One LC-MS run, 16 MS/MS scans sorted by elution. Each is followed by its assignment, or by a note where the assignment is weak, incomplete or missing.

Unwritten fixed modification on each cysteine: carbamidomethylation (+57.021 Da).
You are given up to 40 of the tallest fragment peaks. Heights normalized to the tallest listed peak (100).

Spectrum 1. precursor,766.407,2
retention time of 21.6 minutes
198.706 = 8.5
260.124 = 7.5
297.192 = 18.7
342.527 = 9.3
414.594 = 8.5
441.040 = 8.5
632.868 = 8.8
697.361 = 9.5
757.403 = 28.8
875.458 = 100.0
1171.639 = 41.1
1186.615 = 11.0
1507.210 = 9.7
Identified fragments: 875.458: y_9; 1171.639: y_12; 260.124: b_3; 757.403: parent-H2O++; 297.192: PAK internal
Peptide call: TTGTPAKPGSTVGTTR
Reliability: possible, 60%

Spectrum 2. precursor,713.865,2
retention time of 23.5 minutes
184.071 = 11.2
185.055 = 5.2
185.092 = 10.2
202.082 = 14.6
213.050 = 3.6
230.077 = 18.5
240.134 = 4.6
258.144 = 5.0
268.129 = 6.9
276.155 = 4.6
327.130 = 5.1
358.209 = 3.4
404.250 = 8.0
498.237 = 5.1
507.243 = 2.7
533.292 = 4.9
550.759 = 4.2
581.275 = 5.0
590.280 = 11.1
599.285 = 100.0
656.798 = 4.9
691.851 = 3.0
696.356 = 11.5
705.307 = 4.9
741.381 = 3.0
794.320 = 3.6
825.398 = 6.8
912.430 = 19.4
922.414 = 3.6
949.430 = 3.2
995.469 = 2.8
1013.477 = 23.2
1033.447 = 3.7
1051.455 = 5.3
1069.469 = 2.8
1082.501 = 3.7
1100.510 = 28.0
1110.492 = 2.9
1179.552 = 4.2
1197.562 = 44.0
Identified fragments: 741.381: y_7
Peptide call: TREGIEHGVAMAR
Reliability: possible, 60%

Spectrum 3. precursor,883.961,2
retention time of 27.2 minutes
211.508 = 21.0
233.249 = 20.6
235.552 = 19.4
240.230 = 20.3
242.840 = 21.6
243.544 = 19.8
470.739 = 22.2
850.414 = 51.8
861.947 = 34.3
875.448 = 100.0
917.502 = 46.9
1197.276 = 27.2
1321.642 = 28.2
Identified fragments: 917.502: y_8; 850.414: b_7; 1321.642: b_11; 875.448: parent-NH3++
Peptide call: RAEIQHDQTLETLGR
Reliability: possible, 60%

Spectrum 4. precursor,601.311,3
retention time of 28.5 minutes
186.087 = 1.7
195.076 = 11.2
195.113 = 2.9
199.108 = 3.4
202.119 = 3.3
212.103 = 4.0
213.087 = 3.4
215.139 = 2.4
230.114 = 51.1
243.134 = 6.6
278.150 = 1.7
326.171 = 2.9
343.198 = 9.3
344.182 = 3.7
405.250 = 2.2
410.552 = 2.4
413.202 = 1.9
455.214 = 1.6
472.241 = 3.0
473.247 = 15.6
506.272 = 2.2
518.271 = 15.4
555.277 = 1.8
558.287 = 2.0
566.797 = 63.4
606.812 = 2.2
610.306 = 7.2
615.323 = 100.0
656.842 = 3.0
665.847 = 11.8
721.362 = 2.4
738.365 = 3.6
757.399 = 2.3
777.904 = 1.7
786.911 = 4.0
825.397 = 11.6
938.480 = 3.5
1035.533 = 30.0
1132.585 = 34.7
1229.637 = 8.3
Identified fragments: 473.247: y_4; 610.306: y_5; 738.365: y_6; 825.397: y_7; 413.202: y_7++; 938.480: y_8; 1035.533: y_9; 518.271: y_9++; 1132.585: y_10; 566.797: y_10++; 1229.637: y_11; 615.323: y_11++; 665.847: y_12++; 786.911: y_14++; 230.114: b_2; 343.198: b_3; 472.241: b_4; 558.287: y_10-NH3++; 606.812: y_11-NH3++; 721.362: y_13-H2O++; 777.904: y_14-H2O++; 212.103: b_2-H2O; 213.087: b_2-NH3; 326.171: b_3-NH3; 455.214: b_4-NH3; 555.277: b_5-H2O; 202.119: a_2; 195.113: PP internal; 199.108: TP internal; 215.139: LE-CO internal; 243.134: LE internal; 344.182: LET internal; 405.250: PPPI internal
Peptide call: TQLETPPPISQHPNSR
Reliability: confident, 99%

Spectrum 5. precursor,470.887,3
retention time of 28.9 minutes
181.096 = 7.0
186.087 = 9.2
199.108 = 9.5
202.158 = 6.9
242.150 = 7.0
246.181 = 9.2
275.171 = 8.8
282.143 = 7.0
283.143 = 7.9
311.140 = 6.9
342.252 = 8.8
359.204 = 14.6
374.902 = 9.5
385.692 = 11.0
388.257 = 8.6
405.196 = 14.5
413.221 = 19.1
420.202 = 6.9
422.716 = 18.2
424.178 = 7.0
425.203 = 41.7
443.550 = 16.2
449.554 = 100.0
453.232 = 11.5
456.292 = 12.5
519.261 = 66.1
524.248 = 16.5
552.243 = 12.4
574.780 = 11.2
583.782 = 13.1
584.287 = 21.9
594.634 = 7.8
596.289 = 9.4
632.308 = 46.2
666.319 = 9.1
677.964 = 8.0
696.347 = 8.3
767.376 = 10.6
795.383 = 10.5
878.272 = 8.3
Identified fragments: 359.204: y_3; 413.221: y_6++; 519.261: y_8++; 583.782: y_9++; 632.308: y_10++; 574.780: y_9-H2O++; 181.096: b_2-CH4SO; 449.554: parent-CH4SO+++
Peptide call: M[+15.9949]PEPDRFYPSR
Reliability: confident, 99%

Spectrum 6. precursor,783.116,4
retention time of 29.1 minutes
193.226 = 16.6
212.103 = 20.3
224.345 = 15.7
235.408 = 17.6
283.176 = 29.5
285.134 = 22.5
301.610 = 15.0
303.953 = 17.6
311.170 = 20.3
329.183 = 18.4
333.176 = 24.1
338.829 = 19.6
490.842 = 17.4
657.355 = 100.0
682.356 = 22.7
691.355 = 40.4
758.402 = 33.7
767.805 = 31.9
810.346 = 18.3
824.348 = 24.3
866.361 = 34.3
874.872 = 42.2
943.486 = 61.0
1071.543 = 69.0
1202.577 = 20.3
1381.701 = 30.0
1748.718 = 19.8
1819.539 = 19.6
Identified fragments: 333.176: y_3; 657.355: y_7; 329.183: y_7++; 758.402: y_8; 943.486: y_10; 1071.543: y_12; 1381.701: y_16; 691.355: y_16++; 285.134: b_2; 767.805: b_15++; 824.348: b_16++; 1748.718: b_17; 874.872: b_17++; 682.356: y_16-H2O++; 866.361: b_17-NH3++; 212.103: PGG internal; 311.170: PGGV internal
Peptide call: HFGGDDKEESSSSGNLTPGGVGAGQTPGAVGEK
Reliability: probable, 90%

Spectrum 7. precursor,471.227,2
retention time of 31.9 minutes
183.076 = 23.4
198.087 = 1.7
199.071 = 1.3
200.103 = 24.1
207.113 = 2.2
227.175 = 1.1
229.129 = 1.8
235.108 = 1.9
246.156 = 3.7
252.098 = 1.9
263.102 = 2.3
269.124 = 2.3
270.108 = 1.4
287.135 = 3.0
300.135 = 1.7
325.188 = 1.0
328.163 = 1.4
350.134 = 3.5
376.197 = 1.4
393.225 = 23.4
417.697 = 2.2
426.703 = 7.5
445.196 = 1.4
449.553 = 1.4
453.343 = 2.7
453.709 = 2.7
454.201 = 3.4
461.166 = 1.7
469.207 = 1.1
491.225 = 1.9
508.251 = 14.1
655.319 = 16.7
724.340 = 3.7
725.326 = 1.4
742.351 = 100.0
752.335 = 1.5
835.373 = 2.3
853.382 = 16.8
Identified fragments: 246.156: y_2; 393.225: y_3; 508.251: y_4; 655.319: y_5; 328.163: y_5++; 742.351: y_6; 200.103: b_2; 287.135: b_3; 229.129: y_2-NH3; 376.197: y_3-NH3; 491.225: y_4-NH3; 724.340: y_6-H2O; 725.326: y_6-NH3; 853.382: y_7-NH3; 426.703: y_7-H2O++; 183.076: b_2-NH3; 269.124: b_3-H2O; 270.108: b_3-NH3; 207.113: SF-CO internal; 235.108: SF internal; 263.102: FD internal; 350.134: SFD internal
Peptide call: AQSFDFAR
Reliability: confident, 99%

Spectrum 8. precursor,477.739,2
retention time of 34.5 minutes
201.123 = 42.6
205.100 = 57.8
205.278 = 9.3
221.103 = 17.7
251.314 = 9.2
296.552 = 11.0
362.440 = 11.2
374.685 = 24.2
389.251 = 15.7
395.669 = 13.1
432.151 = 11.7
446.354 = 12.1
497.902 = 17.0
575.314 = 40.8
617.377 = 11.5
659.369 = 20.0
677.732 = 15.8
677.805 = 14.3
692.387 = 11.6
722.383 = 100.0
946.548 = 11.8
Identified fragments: 389.251: y_3; 575.314: y_5; 722.383: y_6; 205.100: a_2
Peptide call: TMFGEITR
Reliability: probable, 90%

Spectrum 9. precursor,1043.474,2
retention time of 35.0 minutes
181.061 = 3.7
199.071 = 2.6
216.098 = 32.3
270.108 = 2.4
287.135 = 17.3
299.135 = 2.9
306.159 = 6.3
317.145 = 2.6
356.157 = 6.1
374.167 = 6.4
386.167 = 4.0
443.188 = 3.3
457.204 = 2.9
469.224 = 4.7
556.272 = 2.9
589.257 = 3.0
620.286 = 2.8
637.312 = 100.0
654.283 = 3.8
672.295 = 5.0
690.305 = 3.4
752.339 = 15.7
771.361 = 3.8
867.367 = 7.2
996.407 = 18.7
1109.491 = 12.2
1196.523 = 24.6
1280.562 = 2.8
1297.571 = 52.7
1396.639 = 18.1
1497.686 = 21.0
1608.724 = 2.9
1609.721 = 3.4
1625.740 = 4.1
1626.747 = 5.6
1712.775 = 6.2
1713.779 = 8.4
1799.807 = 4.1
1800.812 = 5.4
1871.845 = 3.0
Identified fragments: 306.159: y_2; 469.224: y_3; 637.312: y_5; 752.339: y_6; 867.367: y_7; 996.407: y_8; 1109.491: y_9; 1196.523: y_10; 1297.571: y_11; 1396.639: y_12; 1497.686: y_13; 1625.740: y_14; 1712.775: y_15; 1799.807: y_16; 216.098: b_2; 287.135: b_3; 374.167: b_4; 589.257: b_6; 690.305: b_7; 620.286: y_5-NH3; 1608.724: y_14-NH3; 199.071: b_2-NH3; 270.108: b_3-NH3; 356.157: b_4-H2O; 443.188: b_5-H2O; 672.295: b_7-H2O; 771.361: b_8-H2O; 299.135: SQT-H2O internal; 317.145: SQT internal; 1609.721: y_14-NH3 M+1; 1626.747: y_14 M+1; 1713.779: y_15 M+1; 1800.812: y_16 M+1
Peptide call: SQASSQTVTSLEDDPAYMR
Reliability: confident, 99%

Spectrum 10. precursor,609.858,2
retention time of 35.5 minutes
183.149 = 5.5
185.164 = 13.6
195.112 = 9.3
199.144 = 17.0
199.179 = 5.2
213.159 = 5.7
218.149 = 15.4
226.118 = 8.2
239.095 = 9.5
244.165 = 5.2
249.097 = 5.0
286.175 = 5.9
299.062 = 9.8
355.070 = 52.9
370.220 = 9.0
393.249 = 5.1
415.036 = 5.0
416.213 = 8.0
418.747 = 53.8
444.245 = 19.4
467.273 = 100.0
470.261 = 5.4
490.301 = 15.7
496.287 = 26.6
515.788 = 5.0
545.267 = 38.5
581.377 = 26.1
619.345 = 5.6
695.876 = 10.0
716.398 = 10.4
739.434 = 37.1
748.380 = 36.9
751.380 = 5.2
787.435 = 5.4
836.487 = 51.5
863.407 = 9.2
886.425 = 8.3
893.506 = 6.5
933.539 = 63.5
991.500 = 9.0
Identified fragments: 218.149: y_2; 444.245: y_4; 739.434: y_7; 370.220: y_7++; 836.487: y_8; 418.747: y_8++; 933.539: y_9; 467.273: y_9++; 286.175: b_3; 195.112: PP internal; 199.144: VV internal; 393.249: PPVV internal; 490.301: PPPVV internal; 619.345: PPVVPE internal
Peptide call: TALPPPVVPEAK
Reliability: probable, 90%

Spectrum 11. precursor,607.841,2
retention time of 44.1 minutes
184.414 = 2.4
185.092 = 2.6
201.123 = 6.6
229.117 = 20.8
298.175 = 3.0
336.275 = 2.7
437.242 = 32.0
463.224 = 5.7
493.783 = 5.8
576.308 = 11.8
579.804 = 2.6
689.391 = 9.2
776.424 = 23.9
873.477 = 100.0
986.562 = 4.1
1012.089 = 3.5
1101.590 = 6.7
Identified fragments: 463.224: y_4; 576.308: y_5; 689.391: y_6; 776.424: y_7; 873.477: y_8; 437.242: y_8++; 986.562: y_9; 493.783: y_9++; 1101.590: y_10; 229.117: b_2; 201.123: a_2; 185.092: PS internal; 298.175: IPS internal
Peptide call: IDIPSLLNSSR
Reliability: confident, 99%

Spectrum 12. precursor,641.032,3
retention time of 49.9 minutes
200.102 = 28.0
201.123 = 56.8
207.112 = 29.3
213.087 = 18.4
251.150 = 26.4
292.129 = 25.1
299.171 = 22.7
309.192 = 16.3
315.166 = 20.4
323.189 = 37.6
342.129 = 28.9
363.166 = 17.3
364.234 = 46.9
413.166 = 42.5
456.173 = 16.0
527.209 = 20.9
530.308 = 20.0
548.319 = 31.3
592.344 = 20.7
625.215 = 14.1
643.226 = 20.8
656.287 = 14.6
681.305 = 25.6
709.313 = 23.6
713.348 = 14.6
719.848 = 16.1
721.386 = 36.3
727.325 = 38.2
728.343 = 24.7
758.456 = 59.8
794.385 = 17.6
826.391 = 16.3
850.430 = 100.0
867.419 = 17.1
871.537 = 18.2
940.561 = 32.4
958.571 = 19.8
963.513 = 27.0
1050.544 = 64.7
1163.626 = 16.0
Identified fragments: 592.344: y_5; 721.386: y_6; 850.430: y_7; 963.513: y_8; 1050.544: y_9; 1163.626: y_10; 251.150: b_2; 364.234: b_3; 548.319: b_5; 323.189: b_6++; 758.456: b_7; 871.537: b_8; 958.571: b_9; 530.308: b_5-H2O; 940.561: b_9-H2O; 201.123: LS internal; 299.171: NAL internal
Peptide call: LHLPSPILSIEEFNALK
Reliability: confident, 99%

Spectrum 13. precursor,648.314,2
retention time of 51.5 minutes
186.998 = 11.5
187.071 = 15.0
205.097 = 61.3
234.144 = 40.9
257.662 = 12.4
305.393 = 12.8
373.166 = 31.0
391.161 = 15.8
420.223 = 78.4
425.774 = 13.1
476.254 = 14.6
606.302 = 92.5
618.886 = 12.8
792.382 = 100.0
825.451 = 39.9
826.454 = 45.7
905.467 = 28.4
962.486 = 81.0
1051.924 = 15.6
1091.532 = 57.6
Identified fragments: 234.144: y_2; 420.223: y_3; 606.302: y_4; 792.382: y_5; 905.467: y_6; 962.486: y_7; 1091.532: y_8; 205.097: b_2; 391.161: b_4; 187.071: EG internal; 373.166: WW internal
Peptide call: GFEGLWWWSK
Reliability: confident, 99%

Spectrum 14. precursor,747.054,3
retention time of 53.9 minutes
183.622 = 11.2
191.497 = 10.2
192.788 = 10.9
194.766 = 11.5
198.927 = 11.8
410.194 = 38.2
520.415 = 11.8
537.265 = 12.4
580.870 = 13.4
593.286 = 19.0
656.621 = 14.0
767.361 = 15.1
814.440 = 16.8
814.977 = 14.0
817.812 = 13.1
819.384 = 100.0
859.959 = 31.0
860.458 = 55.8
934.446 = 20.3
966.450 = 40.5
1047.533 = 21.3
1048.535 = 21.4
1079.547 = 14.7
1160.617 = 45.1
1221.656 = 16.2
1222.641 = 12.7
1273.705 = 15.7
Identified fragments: 593.286: y_6; 819.384: y_8; 410.194: y_8++; 966.450: y_9; 1079.547: y_10; 860.458: y_15++; 934.446: b_7; 1047.533: b_8; 1160.617: b_9; 1273.705: b_10; 1048.535: b_8 M+1
Peptide call: KYLDPMWLLLFPEGTNSSK
Reliability: probable, 90%

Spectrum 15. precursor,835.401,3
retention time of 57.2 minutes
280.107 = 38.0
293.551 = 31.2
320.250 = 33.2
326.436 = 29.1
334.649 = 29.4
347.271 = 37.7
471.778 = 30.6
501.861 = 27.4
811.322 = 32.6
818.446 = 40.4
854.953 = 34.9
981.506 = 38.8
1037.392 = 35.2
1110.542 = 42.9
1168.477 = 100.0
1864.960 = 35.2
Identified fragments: 818.446: y_7; 981.506: y_8; 1110.542: y_9; 811.322: b_8; 1168.477: b_11
Peptide call: SHPDSEASIEDIIEYLDLMAQK
Reliability: possible, 60%

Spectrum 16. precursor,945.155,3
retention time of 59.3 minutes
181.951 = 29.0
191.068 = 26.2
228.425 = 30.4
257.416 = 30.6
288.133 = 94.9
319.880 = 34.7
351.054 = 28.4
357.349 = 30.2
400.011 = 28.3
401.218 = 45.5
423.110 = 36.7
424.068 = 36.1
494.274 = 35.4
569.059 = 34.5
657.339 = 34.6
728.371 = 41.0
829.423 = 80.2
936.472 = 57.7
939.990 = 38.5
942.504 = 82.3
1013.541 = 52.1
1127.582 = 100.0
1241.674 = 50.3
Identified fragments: 494.274: y_4; 657.339: y_5; 728.371: y_6; 829.423: y_7; 942.504: y_8; 1013.541: y_9; 1127.582: y_10; 288.133: b_2; 401.218: b_3
Peptide call: TWILNEAAGPPSENLLNALTAYATFR
Reliability: probable, 90%

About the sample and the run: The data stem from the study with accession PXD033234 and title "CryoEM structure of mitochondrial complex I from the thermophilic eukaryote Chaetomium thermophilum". The sample comes from Thermochaetoides thermophila. Experimental condition: material: purified mitochondrial complex I. The proteins were cleaved with trypsin. MS2 spectra: HCD, acquired on Orbitrap Fusion Lumos.